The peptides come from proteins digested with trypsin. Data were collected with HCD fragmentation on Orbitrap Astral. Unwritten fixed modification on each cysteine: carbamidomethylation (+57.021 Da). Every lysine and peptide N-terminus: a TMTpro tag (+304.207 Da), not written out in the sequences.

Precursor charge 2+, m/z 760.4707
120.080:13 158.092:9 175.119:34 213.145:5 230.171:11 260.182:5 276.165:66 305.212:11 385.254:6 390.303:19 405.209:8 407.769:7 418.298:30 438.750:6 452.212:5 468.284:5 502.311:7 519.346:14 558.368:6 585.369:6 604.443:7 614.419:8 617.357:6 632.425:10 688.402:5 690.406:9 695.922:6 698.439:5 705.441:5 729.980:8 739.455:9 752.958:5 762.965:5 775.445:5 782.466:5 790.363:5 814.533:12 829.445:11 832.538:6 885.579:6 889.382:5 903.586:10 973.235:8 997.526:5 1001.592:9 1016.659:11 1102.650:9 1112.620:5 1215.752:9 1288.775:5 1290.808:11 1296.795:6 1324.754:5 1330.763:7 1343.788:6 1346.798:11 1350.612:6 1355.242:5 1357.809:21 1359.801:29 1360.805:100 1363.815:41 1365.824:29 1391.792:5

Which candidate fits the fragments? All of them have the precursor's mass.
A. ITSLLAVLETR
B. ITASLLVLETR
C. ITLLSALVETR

Select C (ITLLSALVETR). The number of matched b and y ions is 11 for A, 9 for B and 14 for C.

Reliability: 0.99
Identified fragments:
158.092 → y1-NH3
175.119 → y1
276.165 → y2
305.212 → intact tag
390.303 → a1
405.209 → y3
418.298 → b1
519.346 → b2
604.443 → a3
614.419 → b3-H2O
617.357 → y5
632.425 → b3
688.402 → y6
775.445 → y7
814.533 → b5-H2O
832.538 → b5
885.579 → b6-H2O
903.586 → b6
1001.592 → y9
1016.659 → b7
1102.650 → y10